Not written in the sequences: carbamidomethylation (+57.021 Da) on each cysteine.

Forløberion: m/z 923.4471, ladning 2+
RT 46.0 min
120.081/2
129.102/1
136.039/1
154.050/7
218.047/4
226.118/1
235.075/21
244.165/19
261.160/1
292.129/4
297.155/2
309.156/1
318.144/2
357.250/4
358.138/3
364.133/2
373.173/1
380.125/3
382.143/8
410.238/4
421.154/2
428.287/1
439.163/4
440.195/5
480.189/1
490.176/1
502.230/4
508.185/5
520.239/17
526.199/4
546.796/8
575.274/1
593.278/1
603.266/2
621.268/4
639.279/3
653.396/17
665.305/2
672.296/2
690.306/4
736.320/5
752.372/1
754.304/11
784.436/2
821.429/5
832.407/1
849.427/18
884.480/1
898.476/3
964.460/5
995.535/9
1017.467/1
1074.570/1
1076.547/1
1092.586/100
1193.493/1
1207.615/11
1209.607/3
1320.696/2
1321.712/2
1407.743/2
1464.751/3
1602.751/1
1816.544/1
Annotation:
y10 1092.59
b2 235.08
y2 244.17
y6 653.40
y11 1207.62
b7 754.30
y9 995.54
b3 382.14
y10^2+ 546.80
b5-18 508.19
internal PPNM 440.20
b7-64 690.31
b4 439.16
b6-18 621.27
y3 357.25
internal PQAL 410.24
internal FGS 292.13
b5 526.20
y14 1464.75
b6 639.28
y8 898.48
b3-64 318.14
internal PQA 297.16
b4-18 421.15
internal PPNMPQ 665.31
y13 1407.74
y12 1320.70
y7 784.44
b3-18 364.13
immonium F 120.08
internal GSLD 373.17
internal PQ 226.12
y4 428.29
b11 1193.49
internal PPN 309.16
y1-18 129.10
Proposed sequence: SM[+15.9949]FGSLDPPNMPQALPK - 0.99
Modifications: oxidation on M2
Mass error: -0.2 ppm
From protein: Phosphoinositide 3-kinase regulatory subunit 4 (PIK3R4, Q99570)
Protein positions: 861-877
Species: Homo sapiens
Residues whose order the peaks leave open: S1-M2, P12-Q13, P16-K17

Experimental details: Species of origin: Homo sapiens. The digestion used trypsin. The technique used to fragment the peptides was HCD.